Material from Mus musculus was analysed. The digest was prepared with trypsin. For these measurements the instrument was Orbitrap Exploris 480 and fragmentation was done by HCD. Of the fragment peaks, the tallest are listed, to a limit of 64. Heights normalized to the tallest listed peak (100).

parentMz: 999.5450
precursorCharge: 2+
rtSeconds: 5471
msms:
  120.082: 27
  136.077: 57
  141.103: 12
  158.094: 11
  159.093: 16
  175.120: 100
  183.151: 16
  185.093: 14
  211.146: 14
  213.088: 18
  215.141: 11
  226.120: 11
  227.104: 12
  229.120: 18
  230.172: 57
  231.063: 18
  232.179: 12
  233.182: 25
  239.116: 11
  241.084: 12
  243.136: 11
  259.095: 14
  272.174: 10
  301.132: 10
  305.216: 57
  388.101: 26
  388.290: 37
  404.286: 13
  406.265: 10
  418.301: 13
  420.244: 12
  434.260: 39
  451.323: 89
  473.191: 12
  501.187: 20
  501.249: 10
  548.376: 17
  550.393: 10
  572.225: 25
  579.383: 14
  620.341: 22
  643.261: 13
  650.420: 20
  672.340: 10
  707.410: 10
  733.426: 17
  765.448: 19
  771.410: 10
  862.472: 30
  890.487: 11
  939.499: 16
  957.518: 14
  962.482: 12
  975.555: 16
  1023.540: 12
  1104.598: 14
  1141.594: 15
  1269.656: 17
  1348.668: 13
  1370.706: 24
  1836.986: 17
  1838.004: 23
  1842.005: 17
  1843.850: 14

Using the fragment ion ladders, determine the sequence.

At charge 2+, a precursor m/z of 999.5450 gives a neutral mass of 1997.075 Da.

y series, C-terminal end first, starting from the mass of water plus a proton (19.018):
y1 451.323: +432.305 = K(+304.21)
y2 579.383: +128.060 = Q
y3 650.420: +71.037 = A
y4 765.448: +115.028 = D
y6 1023.540: +258.092 = a mass that would fit E + E
Interval from the last y ion to the full peptide (MH+): 974.54 = unidentified residues

From the N-terminus, the b series, with one proton (1.007) as its origin:
b1 434.260: +433.253 = E with the terminal +304.21
b2 620.341: +186.081 = W
b3 733.426: +113.085 = L/I
b4 862.472: +129.046 = E
b5 975.555: +113.083 = L/I
b6 1104.598: +129.043 = E
b8 1348.668: +244.070 = maybe D + E, or M(+15.99) + P; order not shown
The whole peptide (MH+ - H2O) lies 631.40 above the last b ion, matching unidentified residues

From b 1104.598, y 765.448 and the neutral mass: 129.04 = E

So the match is [+304.2071]-EWLELEEDAQK[+304.2071], and its mass works out to 1997.060 Da. The steps do not tell L from I, so the letters chosen there are not shown by the ladders.

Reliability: 0.99
Ion assignments: 159.093 imm. W, 305.216 cleaved tag, 406.265 a1, 434.260 b1, 451.323 y1, 579.383 y2, 620.341 b2, 650.420 y3, 733.426 b3, 765.448 y4, 862.472 b4, 975.555 b5, 1023.540 y6, 1104.598 b6, 1348.668 b8